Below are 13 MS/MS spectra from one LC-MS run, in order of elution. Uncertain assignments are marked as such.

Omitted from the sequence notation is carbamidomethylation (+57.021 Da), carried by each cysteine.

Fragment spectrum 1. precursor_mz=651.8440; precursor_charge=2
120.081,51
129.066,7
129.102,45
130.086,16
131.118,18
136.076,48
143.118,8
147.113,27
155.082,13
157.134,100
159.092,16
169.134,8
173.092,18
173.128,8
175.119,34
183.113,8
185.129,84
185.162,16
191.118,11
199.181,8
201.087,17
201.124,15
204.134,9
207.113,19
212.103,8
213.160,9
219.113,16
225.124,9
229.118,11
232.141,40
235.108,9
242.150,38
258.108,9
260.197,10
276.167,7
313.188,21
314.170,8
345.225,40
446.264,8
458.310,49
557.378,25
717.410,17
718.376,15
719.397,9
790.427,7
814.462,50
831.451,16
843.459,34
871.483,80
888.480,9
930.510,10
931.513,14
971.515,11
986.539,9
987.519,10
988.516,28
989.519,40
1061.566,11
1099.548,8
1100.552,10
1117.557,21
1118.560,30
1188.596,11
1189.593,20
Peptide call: LAEDGPCVILGR with an M+3 precursor
Confidence: 0.99
Molecular formula: C55H94N16O18S | Calculated mass: 1298.6653 Da | Order not shown by the fragments: L1-A2
Assignments:
| m/z | ion |
|---|---|
| 157.134 | a2 |
| 185.129 | b2 |
| 871.483 | y8 |
| 814.462 | y7 |
| 458.310 | y4 |
| 232.141 | y2 |
| 345.225 | y3 |
| 175.119 | y1 |
| 557.378 | y5 |
| 717.410 | y6 |
| 314.170 | b3 |

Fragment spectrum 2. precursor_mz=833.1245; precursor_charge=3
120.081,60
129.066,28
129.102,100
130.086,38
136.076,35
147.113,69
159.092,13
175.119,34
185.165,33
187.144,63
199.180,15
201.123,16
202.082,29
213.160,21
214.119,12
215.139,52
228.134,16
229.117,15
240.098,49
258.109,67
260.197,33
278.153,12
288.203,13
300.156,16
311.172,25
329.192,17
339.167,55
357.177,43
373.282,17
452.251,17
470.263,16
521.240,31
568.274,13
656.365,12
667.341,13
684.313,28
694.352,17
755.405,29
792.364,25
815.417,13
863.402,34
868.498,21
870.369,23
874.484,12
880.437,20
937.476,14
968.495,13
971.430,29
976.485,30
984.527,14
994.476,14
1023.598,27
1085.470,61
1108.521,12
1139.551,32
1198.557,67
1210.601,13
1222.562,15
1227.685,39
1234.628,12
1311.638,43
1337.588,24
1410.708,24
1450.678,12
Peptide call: KQDVNVAISNSLGFGGHNATILLK with an M+1 precursor
Confidence: 0.90
Molecular formula: C110H182N32O34 | Calculated mass: 2495.3496 Da | Order not shown by the fragments: K1-A7, I8-L12, G13-F14, G15-I21
Assignments:
| m/z | ion |
|---|---|
| 129.102 | y1-H2O |
| 147.113 | y1 |
| 187.144 | y3++ |
| 120.081 | b2-H2O++ |
| 1227.685 | y12 |
| 130.086 | y1-NH3 |
| 260.197 | y2 |
| 755.405 | b7 |
| 1023.598 | y10 |
| 373.282 | y3 |
| 667.341 | b6-NH3 |
| 568.274 | b5-NH3 |

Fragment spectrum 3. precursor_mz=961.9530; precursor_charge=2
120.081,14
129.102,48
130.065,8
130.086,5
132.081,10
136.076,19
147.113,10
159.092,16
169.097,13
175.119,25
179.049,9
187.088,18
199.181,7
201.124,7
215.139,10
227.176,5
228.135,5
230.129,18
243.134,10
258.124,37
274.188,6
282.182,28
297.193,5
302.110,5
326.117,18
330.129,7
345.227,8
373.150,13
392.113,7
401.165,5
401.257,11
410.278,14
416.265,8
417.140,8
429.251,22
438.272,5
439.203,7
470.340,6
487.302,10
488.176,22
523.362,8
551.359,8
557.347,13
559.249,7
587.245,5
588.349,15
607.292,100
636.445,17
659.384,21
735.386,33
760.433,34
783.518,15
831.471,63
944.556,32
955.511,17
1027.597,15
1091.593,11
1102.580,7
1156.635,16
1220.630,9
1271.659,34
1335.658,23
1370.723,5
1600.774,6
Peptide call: AWDDVDEM(+15.99)IATATAAAVR with an M+1 precursor
Confidence: 0.99
Molecular formula: C81H128N22O30S | Calculated mass: 1920.8887 Da | Order not shown by the fragments: A1-W2
Assignments:
| m/z | ion |
|---|---|
| 831.471 | y9 |
| 258.124 | b2 |
| 1271.659 | y13-CH4SO |
| 760.433 | y8 |
| 944.556 | y10 |
| 175.119 | y1 |
| 1335.658 | y13 |
| 488.176 | b4 |
| 659.384 | y7 |
| 230.129 | a2 |
| 159.092 | immonium W |
| 1156.635 | y12-CH4SO |
| 1027.597 | y11-CH4SO |
| 588.349 | y6 |
| 373.150 | b3 |
| 1091.593 | y11 |
| 487.302 | y5 |
| 1220.630 | y12 |
| 345.227 | y3 |
| 416.265 | y4 |
| 417.140 | int. WDD |
| 392.113 | int. DEM(+15.99) |
| 559.249 | a5 |
| 330.129 | int. DDV |
| 1600.774 | y16-CH4SO |
| 274.188 | y2 |
| 1370.723 | y14-CH4SO |
| 587.245 | b5 |

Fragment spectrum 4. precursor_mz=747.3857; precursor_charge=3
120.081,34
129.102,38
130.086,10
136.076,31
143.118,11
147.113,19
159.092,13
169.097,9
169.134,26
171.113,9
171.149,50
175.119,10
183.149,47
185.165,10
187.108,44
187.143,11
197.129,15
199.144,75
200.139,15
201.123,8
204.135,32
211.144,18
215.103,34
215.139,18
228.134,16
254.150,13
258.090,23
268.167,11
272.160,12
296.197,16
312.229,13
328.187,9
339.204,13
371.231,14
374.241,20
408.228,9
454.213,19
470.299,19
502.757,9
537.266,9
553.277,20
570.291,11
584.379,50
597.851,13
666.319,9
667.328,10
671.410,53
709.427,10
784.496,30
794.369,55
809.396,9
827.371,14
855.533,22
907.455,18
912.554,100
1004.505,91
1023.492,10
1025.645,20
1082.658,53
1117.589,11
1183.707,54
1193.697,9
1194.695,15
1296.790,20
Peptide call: DVLGANPCPVVIPIGAEENFK with an M+1 precursor
Confidence: 0.99
Molecular formula: C100H159N25O31S | Calculated mass: 2238.1355 Da | Order not shown by the fragments: D1-V2, G4-N6, P7-C8, P9-V10, G15-E17, N19-F20
Assignments:
| m/z | ion |
|---|---|
| 1004.505 | y9 |
| 794.369 | y7 |
| 187.108 | a2 |
| 129.102 | y1-H2O |
| 215.103 | b2 |
| 120.081 | immonium F |
| 553.277 | int. PCPVV |
| 147.113 | y1 |
| 454.213 | int. PCPV |
| 907.455 | y8 |
| 296.197 | int. PVV |
| 827.371 | b8 |
| 312.229 | int. VVI |
| 339.204 | int. PIGA |
| 1117.589 | y10 |
| 268.167 | int. PIG |
| 570.291 | b6 |
| 130.086 | y1-NH3 |
| 1023.492 | b10 |
| 537.266 | y4 |
| 502.757 | y9++ |
| 328.187 | b3 |
| 408.228 | y3 |

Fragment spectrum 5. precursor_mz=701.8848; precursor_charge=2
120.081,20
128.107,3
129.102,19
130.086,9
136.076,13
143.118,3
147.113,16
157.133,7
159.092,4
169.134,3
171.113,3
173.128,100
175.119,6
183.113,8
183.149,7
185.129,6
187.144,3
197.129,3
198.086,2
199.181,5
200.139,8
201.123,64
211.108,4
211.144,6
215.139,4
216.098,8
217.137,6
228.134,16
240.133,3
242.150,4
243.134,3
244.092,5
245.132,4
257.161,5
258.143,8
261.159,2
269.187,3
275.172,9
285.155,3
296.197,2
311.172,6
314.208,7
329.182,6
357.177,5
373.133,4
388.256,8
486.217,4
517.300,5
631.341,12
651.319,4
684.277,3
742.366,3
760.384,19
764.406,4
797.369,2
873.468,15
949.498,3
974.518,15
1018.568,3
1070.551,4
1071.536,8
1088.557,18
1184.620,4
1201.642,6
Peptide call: SLLNTLENELQK with an M+1 precursor
Confidence: 0.99
Molecular formula: C60H104N16O22 | Calculated mass: 1400.7511 Da | Protein match: Desmoplakin (DSP, A0A8V0Y884) | Location: 828-839 | Taxon: Gallus gallus | Order not shown by the fragments: S1-L2
Assignments:
| m/z | ion |
|---|---|
| 173.128 | a2 |
| 201.123 | b2 |
| 129.102 | y1-H2O |
| 760.384 | y6 |
| 1088.557 | y9 |
| 147.113 | y1 |
| 228.134 | int. LN |
| 974.518 | y8 |
| 873.468 | y7 |
| 631.341 | y5 |
| 130.086 | y1-NH3 |
| 275.172 | y2 |
| 388.256 | y3 |
| 258.143 | y2-NH3 |
| 200.139 | int. LN-CO |
| 1071.536 | y9-NH3 |
| 183.113 | b2-H2O |
| 216.098 | int. NT |
| 314.208 | b3 |
| 329.182 | int. LNT |
| 1201.642 | y10 |
| 311.172 | int. LNT-H2O |
| 257.161 | y2-H2O |
| 244.092 | int. EN |
| 517.300 | y4 |
| 357.177 | int. LEN |
| 215.139 | int. TL |
| 1184.620 | y10-NH3 |
| 242.150 | int. LQ |
| 486.217 | int. LENE |
| 373.133 | int. ENE |
| 1070.551 | y9-H2O |
| 197.129 | int. TL-H2O |
| 243.134 | int. LE |
| 187.144 | int. TL-CO |
| 742.366 | y6-H2O |
| 198.086 | int. NT-H2O |
| 296.197 | b3-H2O |

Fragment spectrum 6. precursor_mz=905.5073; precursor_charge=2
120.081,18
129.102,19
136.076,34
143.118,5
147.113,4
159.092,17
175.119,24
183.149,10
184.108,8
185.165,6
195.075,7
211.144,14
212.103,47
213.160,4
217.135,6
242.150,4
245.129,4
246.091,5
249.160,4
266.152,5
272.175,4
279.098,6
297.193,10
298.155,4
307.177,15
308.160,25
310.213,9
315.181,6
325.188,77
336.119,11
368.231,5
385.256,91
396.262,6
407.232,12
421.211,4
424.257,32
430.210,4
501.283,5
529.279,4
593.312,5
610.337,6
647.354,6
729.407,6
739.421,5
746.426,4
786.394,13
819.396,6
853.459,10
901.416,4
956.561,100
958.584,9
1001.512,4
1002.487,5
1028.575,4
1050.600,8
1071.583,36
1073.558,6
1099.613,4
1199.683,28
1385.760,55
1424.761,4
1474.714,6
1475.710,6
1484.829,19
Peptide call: NPLVWKDPLVFDPLR with an M+1 precursor
Confidence: 0.99
Molecular formula: C87H133N21O21 | Calculated mass: 1807.9985 Da | Protein match: Cytochrome P450, family 4, subfamily B, polypeptide 7 (CYP4A22, A0A8V0ZTD0) | Location: 416-430 | Taxon: Gallus gallus | Order not shown by the fragments: N1-P2, P8-L9, F11-D12, P13-L14
Assignments:
| m/z | ion |
|---|---|
| 956.561 | y8 |
| 385.256 | y3 |
| 325.188 | b3 |
| 1385.760 | y11 |
| 212.103 | b2 |
| 1071.583 | y9 |
| 424.257 | b4 |
| 1199.683 | y10 |
| 308.160 | b3-NH3 |
| 175.119 | y1 |
| 1484.829 | y12 |
| 120.081 | immonium F |
| 159.092 | immonium W |
| 307.177 | b3-H2O |
| 211.144 | int. PL |
| 407.232 | b4-NH3 |
| 853.459 | b7 |
| 297.193 | a3 |
| 183.149 | int. PL-CO |
| 310.213 | int. PLV |
| 184.108 | a2 |
| 195.075 | b2-NH3 |
| 315.181 | int. WK |
| 185.165 | int. LV-CO |
| 396.262 | a4 |
| 647.354 | y5 |
| 610.337 | b5 |
| 739.421 | int. PLVWKD |
| 368.231 | y3-NH3 |
| 593.312 | b5-NH3 |
| 213.160 | int. LV |
| 1424.761 | b12 |
| 529.279 | int. VWKD |
| 430.210 | int. WKD |
| 746.426 | y6 |

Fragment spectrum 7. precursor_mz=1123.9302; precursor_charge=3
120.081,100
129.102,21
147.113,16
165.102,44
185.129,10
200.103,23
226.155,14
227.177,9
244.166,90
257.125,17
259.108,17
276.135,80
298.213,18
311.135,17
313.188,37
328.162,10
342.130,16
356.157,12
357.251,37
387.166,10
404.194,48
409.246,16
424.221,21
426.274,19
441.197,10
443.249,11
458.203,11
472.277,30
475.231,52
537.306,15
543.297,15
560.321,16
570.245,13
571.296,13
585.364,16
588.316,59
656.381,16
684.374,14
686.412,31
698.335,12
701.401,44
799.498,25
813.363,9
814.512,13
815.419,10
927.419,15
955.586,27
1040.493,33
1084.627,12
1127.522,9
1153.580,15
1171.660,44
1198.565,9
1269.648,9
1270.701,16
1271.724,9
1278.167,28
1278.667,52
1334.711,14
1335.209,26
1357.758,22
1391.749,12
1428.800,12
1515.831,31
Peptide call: FQQALILPEDVEKDN(+0.98)ISASVSEGVLTIDLPK
Confidence: 0.55
Alternatives: FQQALILPEDVEKDNISASVSEGVLTIDLPK with an M+1 precursor [0.40]
Assignments (first sequence):
| m/z | ion |
|---|---|
| 120.081 | immonium F |
| 244.166 | y2 |
| 276.135 | b2 |
| 588.316 | b5 |
| 1278.667 | y24++ |
| 475.231 | b4 |
| 404.194 | b3 |
| 1171.660 | y11 |
| 701.401 | b6 |
| 313.188 | int. QAL |
| 357.251 | y3 |
| 1515.831 | y15 |
| 686.412 | y6 |
| 472.277 | y4 |
| 955.586 | y9 |
| 1335.209 | y25++ |
| 799.498 | y7 |
| 200.103 | int. QA |
| 1357.758 | y13 |
| 129.102 | y1-H2O |
| 426.274 | int. QALI |
| 298.213 | int. ALI |
| 257.125 | int. QQ |
| 259.108 | b2-NH3 |
| 342.130 | int. PED |
| 585.364 | y5 |
| 147.113 | y1 |
| 560.321 | a5 |
| 684.374 | b6-NH3 |
| 226.155 | y2-H2O |
| 570.245 | int. PEDVE |
| 1391.749 | y26++ |
| 698.335 | int. PEDVEK |
| 1084.627 | y10 |
| 1428.800 | y14 |
| 458.203 | b4-NH3 |
| 443.249 | int. LTID |
| 328.162 | int. QQA |
| 387.166 | b3-NH3 |
| 185.129 | int. AL |
| 441.197 | int. PEDV |
| 1269.648 | y24-H2O++ |
| 227.177 | int. LI |

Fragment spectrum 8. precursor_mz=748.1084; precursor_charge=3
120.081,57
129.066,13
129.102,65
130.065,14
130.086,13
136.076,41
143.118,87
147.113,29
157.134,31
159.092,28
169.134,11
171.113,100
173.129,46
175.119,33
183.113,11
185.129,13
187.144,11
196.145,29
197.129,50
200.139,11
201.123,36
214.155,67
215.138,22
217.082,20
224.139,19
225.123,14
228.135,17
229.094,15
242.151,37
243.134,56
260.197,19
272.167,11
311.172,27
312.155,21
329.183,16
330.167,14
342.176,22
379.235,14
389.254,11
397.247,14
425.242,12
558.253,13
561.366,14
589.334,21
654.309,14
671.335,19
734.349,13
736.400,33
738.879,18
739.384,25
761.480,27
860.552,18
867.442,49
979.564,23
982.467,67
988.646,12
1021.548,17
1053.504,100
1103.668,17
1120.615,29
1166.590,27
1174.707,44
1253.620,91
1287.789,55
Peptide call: VAISELNNIIADKVSITSLLK with an M+1 precursor
Confidence: 0.99
Molecular formula: C100H177N25O32 | Calculated mass: 2240.2991 Da | Order not shown by the fragments: V1-A2, S4-I9, S15-I16, T17-S18
Assignments:
| m/z | ion |
|---|---|
| 171.113 | b2 |
| 143.118 | a2 |
| 129.102 | y1-H2O |
| 1287.789 | y12 |
| 1174.707 | y11 |
| 147.113 | y1 |
| 761.480 | y7 |
| 979.564 | y18++ |
| 342.176 | int. LNN |
| 312.155 | int. ISE-H2O |
| 260.197 | y2 |
| 860.552 | y8 |
| 1103.668 | y10 |
| 330.167 | int. ISE |
| 561.366 | y5 |
| 130.086 | y1-NH3 |
| 988.646 | y9 |
| 187.144 | y3++ |

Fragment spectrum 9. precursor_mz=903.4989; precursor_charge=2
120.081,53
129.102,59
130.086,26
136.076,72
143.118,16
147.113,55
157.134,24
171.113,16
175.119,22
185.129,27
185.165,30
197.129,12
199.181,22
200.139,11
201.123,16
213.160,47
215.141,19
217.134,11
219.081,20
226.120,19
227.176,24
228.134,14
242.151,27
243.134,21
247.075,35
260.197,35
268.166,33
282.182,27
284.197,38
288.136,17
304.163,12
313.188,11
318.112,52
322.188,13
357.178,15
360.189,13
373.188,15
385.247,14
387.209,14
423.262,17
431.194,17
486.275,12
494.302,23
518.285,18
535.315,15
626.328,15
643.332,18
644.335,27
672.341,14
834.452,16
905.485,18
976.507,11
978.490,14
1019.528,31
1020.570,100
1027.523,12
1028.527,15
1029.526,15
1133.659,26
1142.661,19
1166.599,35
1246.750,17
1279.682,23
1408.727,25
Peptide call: DMALQLLPQFISTSLK with an M+1 precursor
Confidence: 0.99
Molecular formula: C82H137N19O24S | Calculated mass: 1803.9805 Da | Order not shown by the fragments: D1-M2, P8-I11, S12-S14
Assignments:
| m/z | ion |
|---|---|
| 1020.570 | y9 |
| 129.102 | y1-H2O |
| 147.113 | y1 |
| 120.081 | immonium F |
| 318.112 | b3 |
| 260.197 | y2 |
| 247.075 | b2 |
| 130.086 | y1-NH3 |
| 1133.659 | y10 |
| 219.081 | a2 |
| 518.285 | y5-NH3 |
| 431.194 | b4 |
| 1246.750 | y11 |
| 535.315 | y5 |
| 373.188 | int. PQF |
| 672.341 | b6 |
| 486.275 | int. LPQF |
| 313.188 | int. ALQ |

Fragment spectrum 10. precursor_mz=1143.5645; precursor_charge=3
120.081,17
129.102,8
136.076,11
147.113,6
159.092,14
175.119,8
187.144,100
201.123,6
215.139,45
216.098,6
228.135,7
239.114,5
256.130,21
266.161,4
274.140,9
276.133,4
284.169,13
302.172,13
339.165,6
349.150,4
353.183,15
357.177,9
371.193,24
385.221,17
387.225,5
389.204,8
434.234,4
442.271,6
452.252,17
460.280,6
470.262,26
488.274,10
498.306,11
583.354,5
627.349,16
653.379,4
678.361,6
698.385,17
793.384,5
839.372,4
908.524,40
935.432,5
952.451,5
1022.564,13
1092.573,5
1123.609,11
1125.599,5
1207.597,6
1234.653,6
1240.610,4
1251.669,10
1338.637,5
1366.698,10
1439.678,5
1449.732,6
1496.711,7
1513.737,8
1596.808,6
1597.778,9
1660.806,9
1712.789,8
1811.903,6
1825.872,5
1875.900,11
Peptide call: TISSVINSFFGTNALSQFM(+15.99)DQTNPLAEITHK with an M+1 precursor
Confidence: 0.60
Alternatives: TISSVINSFFGTN(+0.98)ALSQFM(+15.99)DQTNPLAEITHK [0.30]; TISSVIN(+0.98)SFFGTNALSQFM(+15.99)DQTNPLAEITHK [0.05]
Assignments (first sequence):
| m/z | ion |
|---|---|
| 187.144 | a2 |
| 215.139 | b2 |
| 908.524 | y8 |
| 470.262 | b5-H2O |
| 371.193 | b4-H2O |
| 256.130 | int. SSV-H2O |
| 120.081 | immonium F |
| 698.385 | y6 |
| 385.221 | y3 |
| 627.349 | y5 |
| 1022.564 | y9 |
| 284.169 | y2 |
| 302.172 | b3 |
| 498.306 | y4 |
| 1123.609 | y10 |
| 1875.900 | y16 |
| 1251.669 | y11 |
| 488.274 | b5 |
| 1366.698 | y12 |
| 1660.806 | y14 |
| 274.140 | int. SSV |
| 129.102 | y1-H2O |
| 1513.737 | y13 |
| 389.204 | b4 |
| 1496.711 | y13-NH3 |
| 228.135 | int. IN |
| 1234.653 | y11-NH3 |
| 1811.903 | y16-CH4SO |
| 147.113 | y1 |
| 216.098 | int. TN |
| 460.280 | a5 |
| 1596.808 | y14-CH4SO |
| 1449.732 | y13-CH4SO |
| 201.123 | int. IS |
| 239.114 | int. TH |
| 387.225 | int. ISSV |
| 583.354 | b6-H2O |
| 266.161 | y2-H2O |
| 349.150 | int. NSF |
| 276.133 | int. QF |

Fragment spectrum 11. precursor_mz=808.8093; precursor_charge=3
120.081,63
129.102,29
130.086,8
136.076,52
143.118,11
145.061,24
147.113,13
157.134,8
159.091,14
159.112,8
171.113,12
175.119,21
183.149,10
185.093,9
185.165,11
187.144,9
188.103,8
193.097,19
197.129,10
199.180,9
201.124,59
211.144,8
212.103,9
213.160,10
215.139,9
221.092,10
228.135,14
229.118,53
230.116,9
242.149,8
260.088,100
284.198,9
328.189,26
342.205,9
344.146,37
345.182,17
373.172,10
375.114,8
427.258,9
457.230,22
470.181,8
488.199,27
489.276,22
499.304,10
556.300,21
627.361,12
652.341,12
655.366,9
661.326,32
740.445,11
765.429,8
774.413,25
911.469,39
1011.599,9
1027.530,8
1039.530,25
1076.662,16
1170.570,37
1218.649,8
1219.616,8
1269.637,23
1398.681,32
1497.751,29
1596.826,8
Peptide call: QTGSLVPPHLGIVLSALLQGLPGR with an M+1 precursor
Confidence: 0.50
Assignments:
| m/z | ion |
|---|---|
| 175.119 | y1 |
| 627.361 | y6 |
| 740.445 | y7 |
| 499.304 | y5 |
| 230.116 | b2 |
| 1011.599 | y10 |
| 212.103 | b2-H2O |

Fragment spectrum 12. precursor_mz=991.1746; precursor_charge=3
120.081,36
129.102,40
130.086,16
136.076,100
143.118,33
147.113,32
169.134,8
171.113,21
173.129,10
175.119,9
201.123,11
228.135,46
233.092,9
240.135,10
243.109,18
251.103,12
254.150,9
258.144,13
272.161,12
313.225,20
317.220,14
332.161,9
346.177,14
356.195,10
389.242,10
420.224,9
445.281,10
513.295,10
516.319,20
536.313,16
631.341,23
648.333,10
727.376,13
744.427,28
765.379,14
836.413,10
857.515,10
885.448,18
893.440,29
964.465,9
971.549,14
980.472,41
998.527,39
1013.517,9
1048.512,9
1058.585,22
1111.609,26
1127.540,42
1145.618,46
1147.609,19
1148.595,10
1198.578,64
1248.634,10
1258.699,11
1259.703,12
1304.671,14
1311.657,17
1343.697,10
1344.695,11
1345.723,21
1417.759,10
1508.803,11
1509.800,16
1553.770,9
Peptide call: GIGLTAEEIEKYINQIAFSGANDFLEK with an M+1 precursor
Confidence: 0.50
Alternatives: GLGLTAEEIEKYINQIAFSGANDFLEK with an M+1 precursor [0.50]
Assignments (first sequence):
| m/z | ion |
|---|---|
| 136.076 | immonium Y |
| 1198.578 | y11 |
| 228.135 | b3 |
| 1127.540 | y10 |
| 980.472 | y9 |
| 129.102 | y1-H2O |
| 120.081 | immonium F |
| 143.118 | a2 |
| 147.113 | y1 |
| 893.440 | y8 |
| 171.113 | b2 |
| 243.109 | int. NQ |
| 1311.657 | y12 |
| 536.313 | y4 |
| 130.086 | y1-NH3 |
| 1304.671 | b12 |
| 765.379 | y6 |
| 258.144 | y2-H2O |
| 272.161 | int. GLT |
| 356.195 | int. INQ |
| 836.413 | y7 |
| 389.242 | y3 |
| 1417.759 | b13 |
| 254.150 | int. GLT-H2O |
| 1553.770 | y14 |
| 1013.517 | b10 |

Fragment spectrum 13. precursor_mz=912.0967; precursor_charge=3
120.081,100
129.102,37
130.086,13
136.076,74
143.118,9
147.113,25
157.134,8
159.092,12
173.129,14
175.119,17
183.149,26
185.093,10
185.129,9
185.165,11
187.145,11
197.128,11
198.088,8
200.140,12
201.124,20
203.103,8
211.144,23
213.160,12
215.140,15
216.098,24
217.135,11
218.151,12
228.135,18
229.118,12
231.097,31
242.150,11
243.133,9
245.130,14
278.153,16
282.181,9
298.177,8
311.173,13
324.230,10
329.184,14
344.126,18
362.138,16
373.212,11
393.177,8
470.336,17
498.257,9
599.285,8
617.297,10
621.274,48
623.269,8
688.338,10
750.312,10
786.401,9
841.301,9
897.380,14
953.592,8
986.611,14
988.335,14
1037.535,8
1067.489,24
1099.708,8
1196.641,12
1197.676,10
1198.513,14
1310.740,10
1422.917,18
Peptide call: TEMLAAAADPSVTYLMGLFEPMDMK with an M+2 precursor
Confidence: 0.99
Molecular formula: C120H190N26O38S4 | Calculated mass: 2731.2617 Da | Protein match: Alkaline phosphatase (ALPI, A0A8V0Z2E4) | Location: 271-295 | Taxon: Gallus gallus | Order not shown by the fragments: T1-E2, L4-A6, A8-L15, G17-L18, P21-M22
Assignments:
| m/z | ion |
|---|---|
| 120.081 | immonium F |
| 136.076 | immonium Y |
| 621.274 | y5 |
| 129.102 | y1-H2O |
| 231.097 | b2 |
| 147.113 | y1 |
| 1067.489 | y9 |
| 201.124 | int. VT |
| 344.126 | b3-H2O |
| 362.138 | b3 |
| 278.153 | y2 |
| 173.129 | int. VT-CO |
| 245.130 | int. ML |
| 897.380 | y7 |
| 1198.513 | y10 |
| 130.086 | y1-NH3 |
| 217.135 | int. ML-CO |
| 688.338 | b7 |
| 617.297 | b6 |
| 750.312 | y6 |
| 185.093 | int. PS |
| 185.129 | int. LA |
| 393.177 | y3 |
| 599.285 | b6-H2O |
| 203.103 | a2 |
| 157.134 | int. LA-CO |

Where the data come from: The protein sample was treated with trypsin for digestion. Instrument and fragmentation method: Q Exactive HF, HCD.